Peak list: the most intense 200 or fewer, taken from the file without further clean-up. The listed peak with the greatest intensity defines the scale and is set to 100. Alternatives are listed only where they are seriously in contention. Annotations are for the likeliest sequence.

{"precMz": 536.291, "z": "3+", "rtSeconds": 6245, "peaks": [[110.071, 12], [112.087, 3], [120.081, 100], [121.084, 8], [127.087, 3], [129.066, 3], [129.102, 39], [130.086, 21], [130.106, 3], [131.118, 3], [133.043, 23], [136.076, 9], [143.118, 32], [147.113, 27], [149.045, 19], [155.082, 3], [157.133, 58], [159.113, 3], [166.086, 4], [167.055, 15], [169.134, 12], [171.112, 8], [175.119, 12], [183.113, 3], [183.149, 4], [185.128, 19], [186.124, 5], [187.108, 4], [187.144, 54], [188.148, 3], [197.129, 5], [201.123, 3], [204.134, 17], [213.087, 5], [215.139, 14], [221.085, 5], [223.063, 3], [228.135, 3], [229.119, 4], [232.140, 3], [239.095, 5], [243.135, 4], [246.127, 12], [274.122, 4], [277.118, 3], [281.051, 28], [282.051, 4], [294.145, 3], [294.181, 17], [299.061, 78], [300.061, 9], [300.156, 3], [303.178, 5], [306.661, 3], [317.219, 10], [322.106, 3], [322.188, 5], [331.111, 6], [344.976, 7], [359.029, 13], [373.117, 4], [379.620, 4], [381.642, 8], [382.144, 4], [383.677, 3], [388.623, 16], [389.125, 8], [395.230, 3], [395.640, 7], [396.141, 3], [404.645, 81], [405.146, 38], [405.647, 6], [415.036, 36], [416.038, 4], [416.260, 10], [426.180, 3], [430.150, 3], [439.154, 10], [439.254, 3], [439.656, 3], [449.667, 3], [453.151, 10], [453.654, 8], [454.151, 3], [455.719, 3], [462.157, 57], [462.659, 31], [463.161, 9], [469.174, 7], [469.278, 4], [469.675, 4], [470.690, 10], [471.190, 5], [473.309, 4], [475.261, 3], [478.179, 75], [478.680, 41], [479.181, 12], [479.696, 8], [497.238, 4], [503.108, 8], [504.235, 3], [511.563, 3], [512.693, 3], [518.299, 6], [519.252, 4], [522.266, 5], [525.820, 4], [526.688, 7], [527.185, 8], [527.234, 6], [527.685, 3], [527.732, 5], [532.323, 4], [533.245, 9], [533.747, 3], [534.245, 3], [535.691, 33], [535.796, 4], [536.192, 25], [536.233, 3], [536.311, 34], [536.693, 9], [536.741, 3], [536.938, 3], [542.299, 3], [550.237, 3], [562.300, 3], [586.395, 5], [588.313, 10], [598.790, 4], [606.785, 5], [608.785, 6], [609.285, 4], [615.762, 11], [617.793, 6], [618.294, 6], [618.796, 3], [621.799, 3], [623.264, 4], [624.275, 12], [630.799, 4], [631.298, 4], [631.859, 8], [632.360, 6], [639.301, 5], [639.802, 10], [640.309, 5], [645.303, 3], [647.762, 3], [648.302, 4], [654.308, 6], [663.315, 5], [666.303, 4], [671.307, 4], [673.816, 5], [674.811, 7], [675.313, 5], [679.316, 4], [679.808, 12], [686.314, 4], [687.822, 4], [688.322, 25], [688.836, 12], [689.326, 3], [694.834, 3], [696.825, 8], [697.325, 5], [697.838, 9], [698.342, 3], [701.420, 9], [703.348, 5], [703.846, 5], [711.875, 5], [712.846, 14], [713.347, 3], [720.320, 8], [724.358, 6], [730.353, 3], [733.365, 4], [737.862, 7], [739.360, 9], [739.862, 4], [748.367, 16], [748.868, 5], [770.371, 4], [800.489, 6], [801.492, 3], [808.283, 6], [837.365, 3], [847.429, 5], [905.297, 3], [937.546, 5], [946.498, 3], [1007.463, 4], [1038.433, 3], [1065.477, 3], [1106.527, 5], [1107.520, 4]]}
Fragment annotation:
mz,ion
147.11,y1
204.13,y2
317.22,y3
159.11,y3++
473.31,y5
586.40,y6
701.42,y7
800.49,y8
937.55,y9
469.28,y9++
525.82,y10++
631.86,y12++
711.88,y13++
185.13,b2
129.10,y1-H2O
130.09,y1-NH3
186.12,y2-H2O
187.11,y2-NH3
157.13,a2
110.07,immonium H
133.04,immonium C(cam)
130.11,y1-H2O iso1
632.36,y12++ iso1
801.49,y8 iso1
Likeliest peptide: AIC[Carbamidomethyl]PDLHVDLGVLGK
How sure: fairly high, 90%
PTMs: carbamidomethylation on C3
Molecular formula: C71H119N19O21S
Backbone bonds with an ion: 11 of 14
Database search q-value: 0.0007
Protein's organism: Bos taurus
Peptide ends: one end was not made by the enzyme

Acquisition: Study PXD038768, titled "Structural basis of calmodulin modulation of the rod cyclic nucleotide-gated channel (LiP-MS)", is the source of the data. Sampled organism(s): Bos taurus. Cleaved with trypsin. Run on Orbitrap Exploris 480, fragmented with HCD.